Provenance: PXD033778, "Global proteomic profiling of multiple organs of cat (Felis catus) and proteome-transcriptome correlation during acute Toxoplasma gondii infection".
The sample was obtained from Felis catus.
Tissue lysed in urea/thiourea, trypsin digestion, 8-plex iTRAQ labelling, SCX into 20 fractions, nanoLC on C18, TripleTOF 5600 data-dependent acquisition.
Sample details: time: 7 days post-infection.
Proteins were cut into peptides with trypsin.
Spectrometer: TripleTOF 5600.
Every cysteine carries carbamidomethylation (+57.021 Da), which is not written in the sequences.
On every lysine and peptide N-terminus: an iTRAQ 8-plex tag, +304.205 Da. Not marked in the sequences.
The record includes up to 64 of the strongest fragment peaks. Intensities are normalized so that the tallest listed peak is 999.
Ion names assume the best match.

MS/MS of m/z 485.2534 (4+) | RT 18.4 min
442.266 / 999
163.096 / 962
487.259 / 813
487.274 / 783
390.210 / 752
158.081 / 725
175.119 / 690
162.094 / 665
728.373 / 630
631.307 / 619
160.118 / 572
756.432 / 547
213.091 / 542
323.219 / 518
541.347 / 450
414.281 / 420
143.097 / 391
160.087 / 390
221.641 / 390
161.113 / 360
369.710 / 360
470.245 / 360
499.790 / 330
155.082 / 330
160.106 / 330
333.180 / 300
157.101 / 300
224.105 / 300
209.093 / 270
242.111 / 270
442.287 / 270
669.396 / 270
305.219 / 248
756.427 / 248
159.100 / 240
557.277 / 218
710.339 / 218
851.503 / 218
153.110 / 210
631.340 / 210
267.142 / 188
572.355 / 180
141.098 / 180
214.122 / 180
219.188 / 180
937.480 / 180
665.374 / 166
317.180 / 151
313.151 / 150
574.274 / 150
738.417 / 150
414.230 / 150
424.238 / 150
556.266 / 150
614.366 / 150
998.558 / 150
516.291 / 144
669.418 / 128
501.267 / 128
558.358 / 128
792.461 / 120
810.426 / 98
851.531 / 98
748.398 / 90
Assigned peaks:
y1: 175.119
b1 2+: 221.641
internal PGSA: 313.151
b4-H2O 2+: 369.710
y4: 390.210
a1: 414.281
b1: 442.266
y5-NH3: 470.245
y5: 487.259
b6 2+: 499.790
b2: 541.347
y6-NH3: 557.277
y7: 631.307
b3: 669.396
y8: 728.373
b4-H2O: 738.417
b4: 756.432
b5-H2O: 851.503
b6: 998.558
Ranking: {"HVQSLEPDPGSPGSAR": "99%"}
PTMs: only the fixed ones; Elemental formula: C75[13C]7H132N25[15N]O28; Matched intensity: 40%; Protein: ADP-ribosylhydrolase ARH3 (ADPRS, A0ABI7ZRU0); Protein's organism: Felis catus; Neutral mass: 1936.984 Da; Order not fixed by the main ion series: L5-E6, P7-D8, G10-S11, G13-A15